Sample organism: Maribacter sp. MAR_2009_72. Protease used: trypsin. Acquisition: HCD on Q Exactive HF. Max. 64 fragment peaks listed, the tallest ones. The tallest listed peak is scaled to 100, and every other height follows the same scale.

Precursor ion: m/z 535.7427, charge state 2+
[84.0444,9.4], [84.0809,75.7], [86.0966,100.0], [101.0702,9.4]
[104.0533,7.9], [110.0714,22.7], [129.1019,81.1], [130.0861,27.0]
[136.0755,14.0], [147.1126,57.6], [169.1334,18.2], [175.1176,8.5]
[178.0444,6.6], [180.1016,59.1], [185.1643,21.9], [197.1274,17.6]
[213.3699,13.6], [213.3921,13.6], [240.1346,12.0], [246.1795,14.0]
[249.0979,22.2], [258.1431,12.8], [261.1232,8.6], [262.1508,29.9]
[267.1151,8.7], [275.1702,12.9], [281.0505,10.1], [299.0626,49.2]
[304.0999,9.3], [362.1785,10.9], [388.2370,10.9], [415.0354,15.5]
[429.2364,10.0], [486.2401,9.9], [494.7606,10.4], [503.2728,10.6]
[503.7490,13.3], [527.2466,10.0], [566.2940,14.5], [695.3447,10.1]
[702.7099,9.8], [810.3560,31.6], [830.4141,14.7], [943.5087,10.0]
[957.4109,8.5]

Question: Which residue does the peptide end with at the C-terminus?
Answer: Lysine, i.e. K.

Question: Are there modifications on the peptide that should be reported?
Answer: Reportable modification: yes; oxidation on M2.

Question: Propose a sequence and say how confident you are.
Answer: LM(ox)DEYQQK (0.99)

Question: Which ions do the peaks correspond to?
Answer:
imm L/I 86.0966
y1-18 129.1019
imm K-17 84.0809
y1 147.1126
y6 810.3560
y1-17 130.0861
b2-64 197.1274
y4 566.2940
imm Y 136.0755
y2 275.1702
y2-17 258.1431
y5 695.3447
imm E-18 84.0444
imm Q 101.0702
b2 261.1232
y7 957.4109
imm M 104.0533

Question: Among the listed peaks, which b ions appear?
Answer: b2.

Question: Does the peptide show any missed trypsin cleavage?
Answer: No missed cleavages.